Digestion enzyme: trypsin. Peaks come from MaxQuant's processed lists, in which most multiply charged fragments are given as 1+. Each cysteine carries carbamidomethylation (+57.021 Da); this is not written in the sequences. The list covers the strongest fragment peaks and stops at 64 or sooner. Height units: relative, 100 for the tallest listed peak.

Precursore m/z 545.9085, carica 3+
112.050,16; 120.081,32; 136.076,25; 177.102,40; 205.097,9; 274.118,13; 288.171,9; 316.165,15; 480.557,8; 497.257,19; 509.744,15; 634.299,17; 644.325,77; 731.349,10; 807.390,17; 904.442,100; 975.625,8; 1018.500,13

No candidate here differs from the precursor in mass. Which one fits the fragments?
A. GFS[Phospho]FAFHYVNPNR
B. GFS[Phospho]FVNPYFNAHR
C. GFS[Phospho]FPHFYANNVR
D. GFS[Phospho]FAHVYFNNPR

The answer is B.

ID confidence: confident
Annotation: 904.442 y7, 644.325 y5, 177.102 a2, 120.081 imm(F), 136.076 imm(Y), 497.257 y4, 807.390 y6, 634.299 b6-H3PO4, 509.744 y8²⁺, 274.118 b3-H3PO4, 731.349 b7-H3PO4, 205.097 b2